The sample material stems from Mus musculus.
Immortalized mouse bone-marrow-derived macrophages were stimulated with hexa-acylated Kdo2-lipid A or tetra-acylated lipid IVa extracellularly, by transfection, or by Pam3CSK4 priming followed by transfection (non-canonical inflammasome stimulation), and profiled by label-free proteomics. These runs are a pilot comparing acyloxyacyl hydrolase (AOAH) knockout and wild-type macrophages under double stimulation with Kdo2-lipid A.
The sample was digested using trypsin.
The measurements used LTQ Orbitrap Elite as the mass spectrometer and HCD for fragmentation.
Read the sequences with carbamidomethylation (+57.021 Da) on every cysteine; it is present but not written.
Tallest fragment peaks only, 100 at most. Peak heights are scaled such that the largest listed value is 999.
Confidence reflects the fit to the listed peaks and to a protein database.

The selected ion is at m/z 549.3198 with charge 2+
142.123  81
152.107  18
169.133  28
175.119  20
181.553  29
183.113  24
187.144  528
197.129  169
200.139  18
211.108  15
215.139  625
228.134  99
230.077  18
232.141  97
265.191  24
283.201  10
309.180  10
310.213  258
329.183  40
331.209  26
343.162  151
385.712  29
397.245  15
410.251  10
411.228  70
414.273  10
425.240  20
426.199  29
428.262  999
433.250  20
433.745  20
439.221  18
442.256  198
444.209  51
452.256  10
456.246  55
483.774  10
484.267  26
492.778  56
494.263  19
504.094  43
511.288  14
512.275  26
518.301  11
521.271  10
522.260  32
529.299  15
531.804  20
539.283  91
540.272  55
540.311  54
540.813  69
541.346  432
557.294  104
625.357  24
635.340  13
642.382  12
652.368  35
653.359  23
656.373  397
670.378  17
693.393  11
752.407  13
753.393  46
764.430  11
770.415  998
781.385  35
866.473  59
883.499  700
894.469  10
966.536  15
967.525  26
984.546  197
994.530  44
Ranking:
1) ITINDLPVGR: likely
2) ITLNDLPVGR: long shot
I/L variants: identical fragment masses.
Precursor neutral mass: 1096.625 Da
Peak labels for the first candidate:
ion	m/z
y1	175.119
a2	187.144
b2-H2O	197.129
internal IN-CO	200.139
b2	215.139
internal IN	228.134
internal ND	230.077
y2	232.141
b3-H2O	310.213
internal TIN	329.183
y3	331.209
internal IND	343.162
y7++	385.712
y4-H2O	410.251
b4-NH3	425.240
y4	428.262
y8-H2O++	433.250
y8-NH3++	433.745
y8++	442.256
internal TIND	444.209
internal INDL	456.246
y9-H2O++	483.774
y9-NH3++	484.267
y9++	492.778
a5	529.299
b5-H2O	539.283
b5-NH3	540.272
parent-H2O++	540.311
parent-H2O++ 13C	540.813
y5	541.346
b5	557.294
a6	642.382
b6-H2O	652.368
y6	656.373
b6	670.378
y7-H2O	752.407
y7-NH3	753.393
y7	770.415
y8-NH3	866.473
y8	883.499
y9-H2O	966.536
y9-NH3	967.525
y9	984.546